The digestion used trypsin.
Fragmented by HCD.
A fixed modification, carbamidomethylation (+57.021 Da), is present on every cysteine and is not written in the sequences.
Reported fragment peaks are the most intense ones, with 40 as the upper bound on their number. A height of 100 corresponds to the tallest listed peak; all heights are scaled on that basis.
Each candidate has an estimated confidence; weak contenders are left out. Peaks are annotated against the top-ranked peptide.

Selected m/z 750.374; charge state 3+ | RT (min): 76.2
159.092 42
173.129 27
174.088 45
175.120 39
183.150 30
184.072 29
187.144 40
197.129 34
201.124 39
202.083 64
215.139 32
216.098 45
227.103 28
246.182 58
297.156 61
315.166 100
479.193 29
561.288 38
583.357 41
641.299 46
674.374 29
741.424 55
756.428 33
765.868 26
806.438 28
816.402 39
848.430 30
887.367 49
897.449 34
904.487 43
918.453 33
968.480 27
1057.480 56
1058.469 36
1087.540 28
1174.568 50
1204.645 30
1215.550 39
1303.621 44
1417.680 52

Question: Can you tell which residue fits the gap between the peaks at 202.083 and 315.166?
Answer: A residue mass of 113.084, that of leucine or isoleucine (L/I), matches the observed gap of 113.083.

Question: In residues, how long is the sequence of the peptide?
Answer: The peptide is 20 residues long.

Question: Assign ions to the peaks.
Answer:
174.088 a2
184.072 b2-H2O
202.083 b2
246.182 y2
297.156 b3-H2O
315.166 b3
561.288 y5
674.374 y6
816.402 y14++
918.453 y16++
1087.540 y9
1174.568 y10
1303.621 y11

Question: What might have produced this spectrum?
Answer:
  NSIVGFSQLESFEHLAEDVK [very strong]